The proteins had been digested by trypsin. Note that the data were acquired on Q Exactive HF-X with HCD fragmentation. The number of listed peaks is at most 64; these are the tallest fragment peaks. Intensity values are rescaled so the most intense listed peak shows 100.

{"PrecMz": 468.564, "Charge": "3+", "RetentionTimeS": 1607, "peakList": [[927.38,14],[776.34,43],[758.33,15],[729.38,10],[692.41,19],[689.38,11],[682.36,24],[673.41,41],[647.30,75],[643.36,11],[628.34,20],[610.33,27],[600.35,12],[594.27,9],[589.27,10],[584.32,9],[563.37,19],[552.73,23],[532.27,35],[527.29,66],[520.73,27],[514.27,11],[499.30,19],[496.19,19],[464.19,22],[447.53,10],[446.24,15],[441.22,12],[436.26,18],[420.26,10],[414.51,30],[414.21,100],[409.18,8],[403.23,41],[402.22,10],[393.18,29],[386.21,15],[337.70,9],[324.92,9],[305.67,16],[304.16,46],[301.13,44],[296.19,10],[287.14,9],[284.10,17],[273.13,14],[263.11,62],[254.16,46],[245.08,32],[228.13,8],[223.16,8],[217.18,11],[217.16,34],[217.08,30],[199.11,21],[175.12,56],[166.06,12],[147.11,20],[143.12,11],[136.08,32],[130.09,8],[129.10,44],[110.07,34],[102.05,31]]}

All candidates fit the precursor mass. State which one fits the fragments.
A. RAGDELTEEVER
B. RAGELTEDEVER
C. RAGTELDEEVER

Answer B: RAGELTEDEVER.

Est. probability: 99%
What each peak is: {"Imm-E": 102.05, "y(1)+": 175.12, "y(2)-NH3+": 287.14, "y(2)+": 304.16, "b(6)-H2O++": 305.67, "a(4)+": 386.21, "y(3)+": 403.23, "b(4)+": 414.21, "a(5)+": 499.30, "y(4)-H2O+": 514.27, "b(5)+": 527.29, "y(4)+": 532.27, "a(6)+": 600.35, "b(6)-H2O+": 610.33, "b(6)+": 628.34, "y(5)+": 647.30, "y(6)-H2O+": 758.33, "y(6)+": 776.34}